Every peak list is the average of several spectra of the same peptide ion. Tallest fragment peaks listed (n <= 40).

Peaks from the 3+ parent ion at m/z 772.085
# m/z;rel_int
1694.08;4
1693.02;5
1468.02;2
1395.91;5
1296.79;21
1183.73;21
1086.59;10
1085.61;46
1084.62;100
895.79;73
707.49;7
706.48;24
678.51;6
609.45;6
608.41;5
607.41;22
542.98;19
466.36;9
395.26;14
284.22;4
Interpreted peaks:
  1084.62 y9
  895.79 y16^2
  1085.61 y9 13C
  1296.79 y11
  1183.73 y10
  542.98 y9^2
  395.26 y10^3
  466.36 y12^3
  1395.91 y12
  1693.02 y15
  1694.08 y15 13C
Best hit: TFIYPPEAVLVPMVHQAFVR
Posterior probability: 0.90
Runners-up: none close
PTMs: none | Elemental formula: C111H168N26O26S | Intensity explained: 79% | Bond coverage: 6 of 19 | Stretches of unproven order: T1-Y4, P6-A8, P12-R20

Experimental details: Source organism: Zea mays. The fragmentation method was HCD. Fragments were measured at unit resolution, so match them within 0.5 m/z.